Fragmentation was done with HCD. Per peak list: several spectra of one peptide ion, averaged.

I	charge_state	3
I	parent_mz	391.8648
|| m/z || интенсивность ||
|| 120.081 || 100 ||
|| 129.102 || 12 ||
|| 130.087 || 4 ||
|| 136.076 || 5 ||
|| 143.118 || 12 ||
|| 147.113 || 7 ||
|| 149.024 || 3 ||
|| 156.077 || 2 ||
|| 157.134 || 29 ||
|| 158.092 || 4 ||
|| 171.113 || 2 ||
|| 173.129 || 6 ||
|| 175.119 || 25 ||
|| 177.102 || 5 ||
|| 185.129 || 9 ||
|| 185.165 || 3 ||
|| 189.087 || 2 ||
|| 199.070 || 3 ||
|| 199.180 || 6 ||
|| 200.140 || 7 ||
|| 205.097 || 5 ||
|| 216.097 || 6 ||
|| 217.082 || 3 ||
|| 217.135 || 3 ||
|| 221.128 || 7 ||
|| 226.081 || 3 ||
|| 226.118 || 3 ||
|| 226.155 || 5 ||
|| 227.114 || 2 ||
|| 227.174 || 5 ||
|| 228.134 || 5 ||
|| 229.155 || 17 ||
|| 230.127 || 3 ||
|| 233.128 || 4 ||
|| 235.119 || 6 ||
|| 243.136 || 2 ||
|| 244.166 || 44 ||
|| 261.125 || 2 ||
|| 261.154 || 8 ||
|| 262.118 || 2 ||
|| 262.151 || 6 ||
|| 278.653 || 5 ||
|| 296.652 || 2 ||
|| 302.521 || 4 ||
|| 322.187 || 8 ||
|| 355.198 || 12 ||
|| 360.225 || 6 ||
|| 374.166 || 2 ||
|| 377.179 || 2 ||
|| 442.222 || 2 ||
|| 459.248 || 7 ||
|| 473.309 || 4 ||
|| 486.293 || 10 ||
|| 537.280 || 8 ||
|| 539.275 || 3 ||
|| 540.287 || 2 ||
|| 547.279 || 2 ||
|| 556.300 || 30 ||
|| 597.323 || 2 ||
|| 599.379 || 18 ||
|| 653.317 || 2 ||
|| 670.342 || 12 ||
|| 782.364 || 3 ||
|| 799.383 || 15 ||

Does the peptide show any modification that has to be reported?
No, none.

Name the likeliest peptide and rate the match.
FGGIENPHFR
Probability correct: 99%

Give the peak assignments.
immonium F 120.081
int. GI-CO 143.118
y1-NH3 158.092
int. GI 171.113
y1 175.119
a2 177.102
b2 205.097
int. GGI 228.134
y3++ 230.127
int. PH 235.119
int. IE 243.136
b3 262.118
y4++ 278.653
y2 322.187
y3-NH3 442.222
y3 459.248
y4-NH3 539.275
y4-NH3 13C 540.287
y4 556.300
y5-NH3 653.317
y5 670.342
y6-NH3 782.364
y6 799.383

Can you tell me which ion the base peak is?
m/z 120.081 corresponds to immonium F, i.e. the immonium ion of phenylalanine.

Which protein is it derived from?
Respiratory nitrate reductase 2 alpha chain (narZ, P19319), residues 434 to 443.

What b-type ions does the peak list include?
b2 and b3.

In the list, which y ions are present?
y1, y2, y3, y4, y5 and y6.